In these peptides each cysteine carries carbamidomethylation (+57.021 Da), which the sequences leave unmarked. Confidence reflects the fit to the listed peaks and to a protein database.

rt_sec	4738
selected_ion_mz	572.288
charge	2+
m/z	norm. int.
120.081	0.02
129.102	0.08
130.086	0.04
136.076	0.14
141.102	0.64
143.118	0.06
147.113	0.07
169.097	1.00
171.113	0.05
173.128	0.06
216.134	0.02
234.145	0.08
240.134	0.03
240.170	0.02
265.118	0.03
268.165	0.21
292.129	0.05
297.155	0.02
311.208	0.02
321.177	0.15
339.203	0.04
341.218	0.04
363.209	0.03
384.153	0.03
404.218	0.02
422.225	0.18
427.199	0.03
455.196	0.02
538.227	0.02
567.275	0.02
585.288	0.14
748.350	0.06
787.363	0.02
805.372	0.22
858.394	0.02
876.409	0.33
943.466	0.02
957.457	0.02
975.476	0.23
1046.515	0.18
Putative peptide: PAVAGYYTSSK (almost certain)
Share of listed intensity explained: 93%
Backbone bonds with an ion: 10 of 10
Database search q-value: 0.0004
From protein: sn-glycerol-3-phosphate-binding periplasmic protein UgpB (ugpB, Q1LLP2)
Protein positions: 124-134
Organism: Cupriavidus metallidurans
Residues the ladder does not order: none
Peak annotations:
* 129.102 = y1-H2O
* 130.086 = y1-NH3
* 136.076 = immonium Y
* 141.102 = a2
* 143.118 = int AV-CO
* 147.113 = y1
* 169.097 = b2
* 171.113 = int AV
* 216.134 = y2-H2O
* 234.145 = y2
* 240.170 = a3
* 265.118 = int YT
* 268.165 = b3
* 292.129 = int AGY
* 311.208 = a4
* 321.177 = y3
* 339.203 = b4
* 384.153 = int GYY
* 404.218 = y4-H2O
* 422.225 = y4
* 567.275 = y5-H2O
* 585.288 = y5
* 748.350 = y6
* 787.363 = y7-H2O
* 805.372 = y7
* 858.394 = y8-H2O
* 876.409 = y8
* 975.476 = y9
* 1046.515 = y10

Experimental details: Source organism: Cupriavidus metallidurans CH34. Experimental condition: medium: Tris-buffered mineral salt medium with sodium gluconate. Proteins were proteolysed with trypsin. Mass spectrometer: Orbitrap Exploris 480. Fragmentation method: HCD.